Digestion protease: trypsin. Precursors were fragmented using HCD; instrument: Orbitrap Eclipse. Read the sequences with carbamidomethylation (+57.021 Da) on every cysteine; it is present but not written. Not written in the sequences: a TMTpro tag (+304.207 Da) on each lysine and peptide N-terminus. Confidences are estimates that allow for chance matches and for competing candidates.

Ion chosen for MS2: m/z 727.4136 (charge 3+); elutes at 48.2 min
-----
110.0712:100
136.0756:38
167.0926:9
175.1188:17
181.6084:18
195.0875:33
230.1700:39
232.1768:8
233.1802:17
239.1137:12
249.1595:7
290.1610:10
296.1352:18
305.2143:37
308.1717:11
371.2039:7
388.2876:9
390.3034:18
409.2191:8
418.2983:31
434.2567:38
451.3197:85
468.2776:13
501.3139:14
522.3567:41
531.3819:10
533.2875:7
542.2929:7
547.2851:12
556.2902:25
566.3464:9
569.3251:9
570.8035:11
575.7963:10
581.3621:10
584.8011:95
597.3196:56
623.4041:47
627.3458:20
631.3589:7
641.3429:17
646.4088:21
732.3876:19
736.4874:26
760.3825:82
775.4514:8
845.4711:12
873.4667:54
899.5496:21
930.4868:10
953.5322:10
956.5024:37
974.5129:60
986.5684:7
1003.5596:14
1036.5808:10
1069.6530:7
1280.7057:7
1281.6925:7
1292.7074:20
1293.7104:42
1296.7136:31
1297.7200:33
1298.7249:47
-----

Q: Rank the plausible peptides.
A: EYYLTHGLYLTAK
Reliability: high

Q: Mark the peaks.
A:
ion	m/z
y1	451.32
y2	522.36
y3	623.40
y4	736.49
y5	899.55
y7	1069.65
b1	434.26
b2	597.32
b3	760.38
b4	873.47
b5	974.51
b6²⁺	556.29
b7²⁺	584.80
b8²⁺	641.34
b5-H2O	956.50
b6-H2O²⁺	547.29
b7-H2O²⁺	575.80
a2	569.33
a3	732.39
a4	845.47
int HG-CO	167.09
int HG	195.09
int TH	239.11
int THG	296.14
int HGL	308.17
int LTHG	409.22
immonium H	110.07
immonium Y	136.08
whole tag	305.21